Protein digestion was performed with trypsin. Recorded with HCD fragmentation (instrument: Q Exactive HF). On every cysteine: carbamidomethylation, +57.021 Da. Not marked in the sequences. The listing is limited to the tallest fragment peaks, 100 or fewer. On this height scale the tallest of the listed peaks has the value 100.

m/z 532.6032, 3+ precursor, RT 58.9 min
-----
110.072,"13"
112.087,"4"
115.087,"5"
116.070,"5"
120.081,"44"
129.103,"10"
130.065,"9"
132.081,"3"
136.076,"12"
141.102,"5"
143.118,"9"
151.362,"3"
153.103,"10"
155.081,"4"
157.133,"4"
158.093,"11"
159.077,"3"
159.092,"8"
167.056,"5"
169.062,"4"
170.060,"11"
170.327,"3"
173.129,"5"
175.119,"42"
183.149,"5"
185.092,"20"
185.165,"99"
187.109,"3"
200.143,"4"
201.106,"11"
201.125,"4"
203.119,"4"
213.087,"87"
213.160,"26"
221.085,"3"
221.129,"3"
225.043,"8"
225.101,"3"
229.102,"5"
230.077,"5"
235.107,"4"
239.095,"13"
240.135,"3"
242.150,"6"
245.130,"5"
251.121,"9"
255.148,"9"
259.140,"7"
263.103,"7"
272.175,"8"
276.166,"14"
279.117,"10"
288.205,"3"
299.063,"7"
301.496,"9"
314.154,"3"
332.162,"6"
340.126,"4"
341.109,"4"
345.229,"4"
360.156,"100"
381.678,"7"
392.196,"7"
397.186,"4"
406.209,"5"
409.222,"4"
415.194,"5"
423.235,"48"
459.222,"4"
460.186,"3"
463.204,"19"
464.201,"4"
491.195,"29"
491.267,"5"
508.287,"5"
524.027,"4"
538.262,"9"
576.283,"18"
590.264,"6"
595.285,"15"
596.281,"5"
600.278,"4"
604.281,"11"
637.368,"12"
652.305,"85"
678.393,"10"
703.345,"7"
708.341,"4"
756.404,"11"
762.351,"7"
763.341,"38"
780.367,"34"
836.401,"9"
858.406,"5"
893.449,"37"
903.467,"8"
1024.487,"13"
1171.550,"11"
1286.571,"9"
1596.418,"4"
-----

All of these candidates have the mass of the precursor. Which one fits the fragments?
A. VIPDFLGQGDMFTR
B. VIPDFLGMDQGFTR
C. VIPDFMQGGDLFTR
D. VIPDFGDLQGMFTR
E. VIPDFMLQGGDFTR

E. Matching the b and y ions to the spectrum gives 7 for A, 7 for B, 9 for C, 7 for D and 13 for E.

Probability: 99%
Peak assignments:
112.087	Imm-R-NH3
120.081	Imm-F
158.093	y1-NH3
175.119	y1
185.092	int PD-CO
185.165	a2
203.119	y3-H2O++
213.087	int PD
213.160	b2
230.077	int GGD
235.107	int DF-CO
242.150	int LQ
245.130	int ML
251.121	int FM-CO
259.140	y2-NH3
263.103	int DF
276.166	y2
279.117	int FM
360.156	int PDF
381.678	y7-H2O++
406.209	y3-NH3
423.235	y3
491.195	int PDFM
538.262	y4
595.285	y5
604.281	int PDFML
652.305	y6
703.345	b6
762.351	y7-H2O
763.341	y7-NH3
780.367	y7
893.449	y8
1024.487	y9
1171.550	y10
1286.571	y11